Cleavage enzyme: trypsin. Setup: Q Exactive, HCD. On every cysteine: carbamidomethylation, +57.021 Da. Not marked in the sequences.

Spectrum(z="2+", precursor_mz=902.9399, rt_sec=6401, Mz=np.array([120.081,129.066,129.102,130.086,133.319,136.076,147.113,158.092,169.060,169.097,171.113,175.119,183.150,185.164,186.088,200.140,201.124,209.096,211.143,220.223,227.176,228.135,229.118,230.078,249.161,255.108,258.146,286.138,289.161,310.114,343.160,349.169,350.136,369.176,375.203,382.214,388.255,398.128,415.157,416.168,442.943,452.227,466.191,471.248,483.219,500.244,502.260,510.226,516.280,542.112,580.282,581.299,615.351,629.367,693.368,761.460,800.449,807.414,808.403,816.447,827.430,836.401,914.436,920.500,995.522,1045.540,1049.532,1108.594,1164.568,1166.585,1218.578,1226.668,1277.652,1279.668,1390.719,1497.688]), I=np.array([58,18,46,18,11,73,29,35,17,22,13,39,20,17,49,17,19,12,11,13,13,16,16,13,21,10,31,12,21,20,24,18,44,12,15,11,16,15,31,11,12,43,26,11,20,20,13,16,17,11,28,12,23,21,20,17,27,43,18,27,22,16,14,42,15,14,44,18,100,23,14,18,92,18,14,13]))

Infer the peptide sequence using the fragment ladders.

The precursor ion (m/z 902.9399, charge 2+) has a neutral mass of 1803.865 Da.

Stepping through the y ions from the C-terminus, beginning from water plus a proton (19.018):
y1 175.119: +156.101 = R
y2 289.161: +114.042 = N
y3 452.227: +163.066 = Y
y4 580.282: +128.055 = Q
y5 693.368: +113.086 = L/I
y6 807.414: +114.046 = N
y7 920.500: +113.086 = L/I
y8 1049.532: +129.032 = E
y9 1164.568: +115.036 = D
y10 1277.652: +113.084 = L/I
y11 1390.719: +113.067 = L/I
Between the last y ion and the whole peptide (MH+): 414.15 = an open gap

Starting from a proton (1.007), the b series reads from the N-terminus:
b2 186.088: +185.081 = possibly A + N, or G + Q
b4 415.157: +229.069 = possibly D + N

So far the sequence reads [185.081][229.069]LLDELNLQYNR, with masses in place of the unread parts. Read L as L or I.

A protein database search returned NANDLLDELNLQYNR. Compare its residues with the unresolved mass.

- NA: calculated 185.080, observed 185.081
- ND: calculated 229.070, observed 229.069
The peptide's calculated mass is 1803.875 Da.

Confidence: 0.90
Interpreted peaks:
136.076  immonium Y
158.092  a2
169.060  b2-NH3
175.119  y1
186.088  b2
289.161  y2
343.160  int(NDL)
398.128  b4-NH3
415.157  b4
452.227  y3
471.248  int(LLDE)
510.226  b5-H2O
580.282  y4
693.368  y5
807.414  y6
920.500  y7
1049.532  y8
1164.568  y9
1277.652  y10
1390.719  y11